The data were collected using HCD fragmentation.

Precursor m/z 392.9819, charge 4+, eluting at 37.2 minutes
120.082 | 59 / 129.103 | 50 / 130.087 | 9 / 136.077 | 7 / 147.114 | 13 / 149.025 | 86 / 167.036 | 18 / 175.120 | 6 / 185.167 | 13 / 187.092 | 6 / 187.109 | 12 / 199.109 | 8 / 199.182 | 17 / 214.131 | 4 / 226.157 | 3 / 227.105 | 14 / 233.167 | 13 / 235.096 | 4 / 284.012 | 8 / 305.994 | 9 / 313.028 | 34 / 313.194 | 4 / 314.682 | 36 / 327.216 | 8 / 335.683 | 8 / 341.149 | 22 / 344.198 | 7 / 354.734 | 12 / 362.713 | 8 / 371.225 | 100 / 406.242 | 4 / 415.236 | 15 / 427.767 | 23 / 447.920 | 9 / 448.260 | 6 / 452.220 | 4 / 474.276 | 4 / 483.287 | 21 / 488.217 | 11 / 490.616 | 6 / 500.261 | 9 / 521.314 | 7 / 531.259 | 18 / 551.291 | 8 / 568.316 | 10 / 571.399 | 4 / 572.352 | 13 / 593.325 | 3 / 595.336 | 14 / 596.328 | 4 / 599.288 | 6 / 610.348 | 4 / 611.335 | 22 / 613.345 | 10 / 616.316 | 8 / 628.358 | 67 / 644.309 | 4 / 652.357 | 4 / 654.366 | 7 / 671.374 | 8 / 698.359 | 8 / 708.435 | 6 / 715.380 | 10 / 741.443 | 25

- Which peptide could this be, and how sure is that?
  VKPENFLIGRPGNK
Match confidence: high, 99%

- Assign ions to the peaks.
  120.082: imm. F, 129.103: y1-H2O, 130.087: y1-NH3, 147.114: y1, 199.109: int. PE-CO, 214.131: int. GR, 226.157: int. KP, 227.105: int. PE, 314.682: y6^2, 327.216: int. IGR, 341.149: int. PEN, 362.713: y7-NH3^2, 371.225: y7^2, 415.236: y4, 427.767: y8^2, 447.920: y12^3, 488.217: int. PENF, 490.616: y13^3, 551.291: b5-NH3, 568.316: b5, 611.335: y6-NH3, 628.358: y6, 671.374: y12^2, 698.359: b6-NH3, 715.380: b6, 741.443: y7

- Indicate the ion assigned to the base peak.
  m/z 371.225 is labelled y7^2, which refers to the last 7 residues (IGRPGNK), charge 2+.